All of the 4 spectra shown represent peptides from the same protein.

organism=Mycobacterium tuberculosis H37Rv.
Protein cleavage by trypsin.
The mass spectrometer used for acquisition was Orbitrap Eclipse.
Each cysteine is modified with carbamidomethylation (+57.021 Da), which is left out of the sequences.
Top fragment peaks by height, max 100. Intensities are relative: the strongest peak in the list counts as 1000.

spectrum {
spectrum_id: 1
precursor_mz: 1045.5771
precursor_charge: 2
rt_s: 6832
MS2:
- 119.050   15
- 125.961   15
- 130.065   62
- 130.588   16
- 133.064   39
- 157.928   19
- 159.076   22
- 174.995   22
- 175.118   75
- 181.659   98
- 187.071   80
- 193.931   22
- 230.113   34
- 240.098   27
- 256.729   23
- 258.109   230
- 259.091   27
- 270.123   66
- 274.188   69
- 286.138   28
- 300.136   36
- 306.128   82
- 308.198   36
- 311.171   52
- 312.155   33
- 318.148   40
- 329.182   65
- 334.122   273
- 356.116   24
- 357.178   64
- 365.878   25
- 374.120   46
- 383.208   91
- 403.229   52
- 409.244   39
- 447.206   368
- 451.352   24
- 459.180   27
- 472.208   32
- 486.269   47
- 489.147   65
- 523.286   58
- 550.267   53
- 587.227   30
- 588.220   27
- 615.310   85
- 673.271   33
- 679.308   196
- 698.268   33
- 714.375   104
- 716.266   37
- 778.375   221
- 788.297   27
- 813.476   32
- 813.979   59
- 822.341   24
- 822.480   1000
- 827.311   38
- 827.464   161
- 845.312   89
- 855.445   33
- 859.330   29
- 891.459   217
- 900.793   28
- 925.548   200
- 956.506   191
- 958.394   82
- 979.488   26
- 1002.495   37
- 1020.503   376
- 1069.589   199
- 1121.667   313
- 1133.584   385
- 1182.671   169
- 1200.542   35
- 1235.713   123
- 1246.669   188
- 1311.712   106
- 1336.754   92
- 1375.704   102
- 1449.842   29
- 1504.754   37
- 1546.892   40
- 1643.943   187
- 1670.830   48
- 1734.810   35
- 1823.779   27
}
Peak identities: y1 +R = 175.118, y8 = 925.548, y10 +PV = 1121.667, y11 +N = 1235.713, y12 +T = 1336.754, y13 +L = 1449.842, y14 +P = 1546.892, y15 +P = 1643.943, y15++ = 822.480, b2 +M(ox)W = 334.122, b3 +L = 447.206, b7 = 855.445, y15-H2O++ = 813.476, b2-CH4SO = 270.123, b3-CH4SO = 383.208, a2 = 306.128, int. LPP = 308.198, int. NPV = 311.171, int. LTN = 329.182, int. PPLT = 409.244, int. PPLTN = 523.286, y15-H2O++ isotope = 813.979
Candidate: M(ox)WLPPLTNPVPLNELIAR
Estimated confidence: 99%
Probable second peptide in the scan: ADAVDDEELLELVEM(ox)EVR (2+), giving b2 = 187.071, b3 = 258.109, y2 = 274.188, b4 = 357.178, y3 = 403.229, y4 = 550.267, b6 = 587.227, y5 = 679.308, y6 = 778.375, b8 = 845.312, y7 = 891.459, b9 = 958.394, y8 = 1020.503, y9 = 1133.584, y10 = 1246.669, y12 = 1504.754, y14 = 1734.810

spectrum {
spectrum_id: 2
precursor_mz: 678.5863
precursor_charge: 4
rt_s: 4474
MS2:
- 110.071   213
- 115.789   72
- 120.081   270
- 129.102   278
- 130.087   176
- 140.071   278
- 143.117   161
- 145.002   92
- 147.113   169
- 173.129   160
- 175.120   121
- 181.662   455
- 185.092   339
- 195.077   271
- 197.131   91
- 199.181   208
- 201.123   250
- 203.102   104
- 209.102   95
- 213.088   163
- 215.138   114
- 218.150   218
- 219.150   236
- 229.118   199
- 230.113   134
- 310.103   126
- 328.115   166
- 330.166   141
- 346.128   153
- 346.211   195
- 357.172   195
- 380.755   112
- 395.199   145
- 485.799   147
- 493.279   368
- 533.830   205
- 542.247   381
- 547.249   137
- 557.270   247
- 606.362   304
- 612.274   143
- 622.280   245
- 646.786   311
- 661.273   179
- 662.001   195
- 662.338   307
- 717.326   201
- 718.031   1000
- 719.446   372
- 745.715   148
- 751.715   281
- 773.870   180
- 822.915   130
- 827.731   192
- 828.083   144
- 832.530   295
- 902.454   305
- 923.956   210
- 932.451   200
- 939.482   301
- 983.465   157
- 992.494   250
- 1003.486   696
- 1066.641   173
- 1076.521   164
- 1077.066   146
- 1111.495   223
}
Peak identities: y1 +K = 147.113, y2 +A = 218.150, y4 +GA = 346.211, y5 +F = 493.279, y6 +I = 606.362, y7 +L = 719.446, y8 +L = 832.530, y10 +PH = 1066.641, y10++ = 533.830, y16++ = 923.956, y17++ +H = 992.494, y17+++ = 662.001, y19++ +PA = 1076.521, y19+++ = 718.031, y20+++ +T = 751.715, b3 +ETD = 346.128, y1-H2O = 129.102, y1-NH3 = 130.087, y2-NH3 = 201.123, b2-H2O = 213.088, b3-H2O = 328.115, b5-H2O = 542.247, a2 = 203.102, int. LT-H2O = 197.131, int. AH = 209.102, int. LT = 215.138, int. DL = 229.118, int. TDL = 330.166, imm H = 110.071, imm F = 120.081, y17+++ isotope = 662.338
Candidate: ETDLTPAHCHMHTNPHLLIFGAAK
Estimated confidence: 99%

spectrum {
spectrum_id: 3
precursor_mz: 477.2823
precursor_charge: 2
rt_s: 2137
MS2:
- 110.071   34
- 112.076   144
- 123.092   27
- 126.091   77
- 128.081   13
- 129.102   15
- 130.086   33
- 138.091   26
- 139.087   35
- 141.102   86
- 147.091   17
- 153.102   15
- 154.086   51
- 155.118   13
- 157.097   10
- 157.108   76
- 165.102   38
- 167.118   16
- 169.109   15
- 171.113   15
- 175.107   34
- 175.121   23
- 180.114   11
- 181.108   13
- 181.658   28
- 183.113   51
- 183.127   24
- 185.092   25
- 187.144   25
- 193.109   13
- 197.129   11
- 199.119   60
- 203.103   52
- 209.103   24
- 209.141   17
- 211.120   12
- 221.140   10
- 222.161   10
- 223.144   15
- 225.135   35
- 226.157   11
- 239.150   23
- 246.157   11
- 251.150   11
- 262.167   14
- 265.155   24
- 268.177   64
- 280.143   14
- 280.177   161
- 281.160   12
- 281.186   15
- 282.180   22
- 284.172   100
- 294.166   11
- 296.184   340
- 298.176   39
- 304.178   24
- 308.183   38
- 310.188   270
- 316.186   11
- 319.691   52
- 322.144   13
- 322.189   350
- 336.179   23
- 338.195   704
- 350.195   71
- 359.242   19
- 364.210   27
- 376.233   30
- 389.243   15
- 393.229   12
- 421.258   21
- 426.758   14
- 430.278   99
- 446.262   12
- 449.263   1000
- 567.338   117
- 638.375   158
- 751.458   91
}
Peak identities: y1 +R = 175.121, y2 +A = 246.157, y3 +I = 359.242, y4 +A = 430.278, y5 +H = 567.338, y5++ = 284.172, y6 +A = 638.375, y6++ = 319.691, y7 +I = 751.458, y7++ = 376.233, y8++ +T = 426.758, b2 +TT = 203.103, b3 +I = 316.186, y1-H2O = 157.108, b2-H2O = 185.092, b3-H2O = 298.176, a2 = 175.107, imm H = 110.071
Candidate: TTIAHAIAR
Estimated confidence: 99%

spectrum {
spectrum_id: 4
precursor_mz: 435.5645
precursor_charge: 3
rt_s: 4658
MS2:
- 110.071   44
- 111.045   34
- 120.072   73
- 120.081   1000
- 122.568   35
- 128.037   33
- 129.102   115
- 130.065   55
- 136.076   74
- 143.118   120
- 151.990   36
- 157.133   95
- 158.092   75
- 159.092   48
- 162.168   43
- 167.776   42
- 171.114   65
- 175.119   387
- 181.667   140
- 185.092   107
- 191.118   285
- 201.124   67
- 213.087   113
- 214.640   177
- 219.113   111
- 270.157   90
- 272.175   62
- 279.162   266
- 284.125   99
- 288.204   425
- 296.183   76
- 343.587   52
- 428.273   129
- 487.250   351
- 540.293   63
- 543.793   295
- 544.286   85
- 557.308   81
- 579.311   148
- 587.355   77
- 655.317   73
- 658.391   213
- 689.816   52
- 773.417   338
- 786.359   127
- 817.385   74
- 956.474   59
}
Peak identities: y1 +R = 175.119, y3 +PR = 428.273, y3++ = 214.640, y4 +E = 557.308, y4++ = 279.162, y8++ = 487.250, y9++ +L = 543.793, y10++ +A = 579.311, b2 +FA = 219.113, y1-NH3 = 158.092, y4-NH3 = 540.293, y4-H2O++ = 270.157, y5-NH3 = 655.317, y6-NH3 = 786.359, a2 = 191.118, int. LG-CO = 143.118, int. LG = 171.114, imm F = 120.081
Candidate: FALGIMDEPRR
Estimated confidence: 99%

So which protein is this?
ESX-1 secretion system protein EccCb1 (eccCb1, P9WNB1).

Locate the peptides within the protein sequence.
MWLPPLTNPVPLNELIAR (28-45), FALGIMDEPRR (53-63), ETDLTPAHCHMHTNPHLLIFGAAK (356-379), TTIAHAIAR (383-391).

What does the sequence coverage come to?
10% of the sequence (62 out of 591 residues).